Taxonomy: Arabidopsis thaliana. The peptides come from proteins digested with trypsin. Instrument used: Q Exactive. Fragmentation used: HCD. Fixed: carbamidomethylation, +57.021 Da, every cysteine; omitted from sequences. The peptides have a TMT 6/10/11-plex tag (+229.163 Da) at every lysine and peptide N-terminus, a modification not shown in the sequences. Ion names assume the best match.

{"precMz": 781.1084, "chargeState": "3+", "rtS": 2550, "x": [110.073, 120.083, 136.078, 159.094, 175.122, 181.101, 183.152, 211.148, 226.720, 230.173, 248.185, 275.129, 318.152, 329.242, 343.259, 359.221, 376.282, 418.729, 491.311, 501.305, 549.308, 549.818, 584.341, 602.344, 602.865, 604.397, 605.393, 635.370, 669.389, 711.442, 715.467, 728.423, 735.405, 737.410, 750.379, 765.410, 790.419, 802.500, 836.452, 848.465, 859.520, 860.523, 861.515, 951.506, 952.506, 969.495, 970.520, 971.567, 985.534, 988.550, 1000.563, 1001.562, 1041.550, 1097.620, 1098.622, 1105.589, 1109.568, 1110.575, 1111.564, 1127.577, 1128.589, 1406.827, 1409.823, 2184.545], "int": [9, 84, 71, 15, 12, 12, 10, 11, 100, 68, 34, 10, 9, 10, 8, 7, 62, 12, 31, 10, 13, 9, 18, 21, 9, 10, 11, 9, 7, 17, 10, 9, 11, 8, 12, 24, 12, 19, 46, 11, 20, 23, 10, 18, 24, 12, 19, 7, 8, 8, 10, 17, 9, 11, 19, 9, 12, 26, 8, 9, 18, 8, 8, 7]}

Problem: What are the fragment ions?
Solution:
ion	m/z
Imm-F	120.083
Imm-Y	136.078
whole tag	230.173
y1	376.282
b6	836.452
y2	491.311
b5	765.410
b4	602.344
y6	859.520
y5	802.500
b9-H2O	1109.568
y3	604.397
b9	1127.577
a5	737.410
b1	359.221

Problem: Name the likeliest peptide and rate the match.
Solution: EAATYAFGSILEGPTIDK
Assignment confidence: near certain, 99%

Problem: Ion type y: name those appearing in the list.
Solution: y1, y2, y3, y5 and y6.

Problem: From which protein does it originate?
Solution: Importin N-terminal domain-containing protein (AXX17_At3g08530, A0A178VBV4), residues 386 to 403; it is shared, with other genes numbering 8.

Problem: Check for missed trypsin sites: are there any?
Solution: None were missed.